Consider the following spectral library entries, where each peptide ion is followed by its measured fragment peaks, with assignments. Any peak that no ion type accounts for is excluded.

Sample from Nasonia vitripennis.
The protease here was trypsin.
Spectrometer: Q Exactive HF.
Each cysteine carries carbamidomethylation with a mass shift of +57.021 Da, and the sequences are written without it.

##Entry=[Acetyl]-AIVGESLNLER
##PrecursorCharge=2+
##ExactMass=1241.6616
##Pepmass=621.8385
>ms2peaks
86.097 ... 100 <immonium L/I>
102.055 ... 7 <immonium E>
129.102 ... 11 <internal VG-28>
157.097 ... 4 <internal VG>
175.119 ... 19 <y_1>
185.165 ... 9 <internal IV-28>
199.144 ... 4 <a_2>
201.123 ... 6 <internal SL>
213.158 ... 3 <internal IV>
217.082 ... 4 <internal ES>
227.139 ... 54 <b_2>
286.141 ... 5 <internal VGE>
298.212 ... 5 <a_3>
304.162 ... 6 <y_2>
326.207 ... 14 <b_3>
383.229 ... 6 <b_4>
417.243 ... 4 <y_3>
531.286 ... 9 <y_4>
644.373 ... 8 <y_5>
731.404 ... 21 <y_6>
860.447 ... 13 <y_7>
899.451 ... 3 <y_8-18>
900.442 ... 4 <y_8-17>
917.467 ... 80 <y_8>
1016.540 ... 21 <y_9>
ID confidence: 99%

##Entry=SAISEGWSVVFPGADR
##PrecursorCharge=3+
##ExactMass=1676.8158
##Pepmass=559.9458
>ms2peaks
120.081 ... 76 <immonium F>
131.081 ... 11 <a_2>
159.076 ... 12 <b_2>
159.091 ... 11 <immonium W>
159.113 ... 3 <internal SV-28>
173.128 ... 2 <internal IS-28>
175.119 ... 25 <y_1>
183.112 ... 3 <internal IS-18>
187.106 ... 3 <internal SV>
199.144 ... 18 <internal VV>
201.123 ... 2 <internal IS>
217.080 ... 2 <internal SE>
219.149 ... 3 <internal VF-28>
226.118 ... 2 <internal PGA>
244.165 ... 6 <a_3>
247.144 ... 2 <internal VF>
258.132 ... 43 <y_5^2>
272.163 ... 5 <b_3>
274.102 ... 2 <internal SEG>
331.665 ... 3 <y_6^2>
341.143 ... 5 <internal PGAD>
361.181 ... 2 <y_3>
418.205 ... 20 <y_4>
498.229 ... 5 <y_5-17>
515.257 ... 100 <y_5>
644.319 ... 5 <y_6-18>
662.325 ... 48 <y_6>
731.331 ... 5 <b_7>
761.392 ... 36 <y_7>
800.359 ... 7 <b_8-18>
860.464 ... 10 <y_8>
899.419 ... 6 <b_9-18>
947.493 ... 11 <y_9>
ID confidence: 99%

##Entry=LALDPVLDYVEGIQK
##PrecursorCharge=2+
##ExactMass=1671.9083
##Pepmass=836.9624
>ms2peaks
129.102 ... 18 <y_1-18>
136.075 ... 49 <immonium Y>
147.112 ... 13 <y_1>
157.133 ... 52 <a_2>
169.133 ... 29 <internal PV-28>
185.128 ... 100 <b_2>
197.128 ... 29 <internal PV>
201.122 ... 12 <internal LD-28>
213.086 ... 10 <internal DP>
229.117 ... 18 <internal LD>
258.143 ... 10 <y_2-17>
275.170 ... 12 <y_2>
298.212 ... 16 <b_3>
300.154 ... 27 <internal ALD>
310.211 ... 13 <internal PVL>
312.153 ... 13 <internal DPV>
413.238 ... 31 <b_4>
425.239 ... 23 <internal LDPV>
445.276 ... 25 <y_4>
574.319 ... 25 <y_5>
609.362 ... 9 <b_6>
630.843 ... 26 <y_11^2>
673.388 ... 16 <y_6>
951.477 ... 42 <y_8>
1064.558 ... 53 <y_9>
1163.627 ... 14 <y_10>
1260.679 ... 87 <y_11>
1375.708 ... 23 <y_12>
ID confidence: 99%

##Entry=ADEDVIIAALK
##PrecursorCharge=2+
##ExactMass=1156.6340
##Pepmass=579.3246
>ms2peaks
84.045 ... 11 <immonium E-18>
84.081 ... 10 <immonium K-17>
86.097 ... 58 <immonium L/I>
102.055 ... 31 <immonium E>
129.102 ... 17 <y_1-18>
130.086 ... 4 <y_1-17>
147.112 ... 22 <y_1>
159.076 ... 50 <a_2>
185.165 ... 7 <internal VI-28>
187.071 ... 100 <b_2>
199.180 ... 6 <internal II-28>
213.160 ... 4 <internal VI>
217.080 ... 12 <internal DE-28>
227.065 ... 11 <internal DE-18>
227.175 ... 6 <internal II>
245.076 ... 40 <internal DE>
256.164 ... 12 <internal IAA>
260.195 ... 21 <y_2>
298.102 ... 4 <b_3-18>
298.211 ... 7 <internal IIA>
316.113 ... 15 <b_3>
328.185 ... 7 <internal DVI>
331.233 ... 27 <y_3>
344.143 ... 9 <internal EDV>
360.103 ... 24 <internal DED>
369.247 ... 23 <internal IIAA>
402.270 ... 46 <y_4>
413.127 ... 13 <b_4-18>
431.137 ... 29 <b_4>
459.169 ... 7 <internal DEDV>
502.213 ... 10 <a_5>
515.354 ... 61 <y_5>
530.206 ... 11 <b_5>
628.439 ... 95 <y_6>
727.510 ... 37 <y_7>
842.532 ... 56 <y_8>
971.569 ... 32 <y_9>
1086.599 ... 7 <y_10>
ID confidence: 99%

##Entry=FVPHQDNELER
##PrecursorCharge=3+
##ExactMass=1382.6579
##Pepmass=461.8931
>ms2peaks
101.071 ... 8 <immonium Q>
102.055 ... 10 <immonium E>
110.071 ... 13 <immonium H>
120.081 ... 100 <immonium F>
175.119 ... 22 <y_1>
219.149 ... 38 <a_2>
247.144 ... 6 <b_2>
520.741 ... 21 <y_8^2>
569.267 ... 16 <y_9^2>
660.333 ... 5 <y_5>
903.416 ... 17 <y_7>
ID confidence: 99%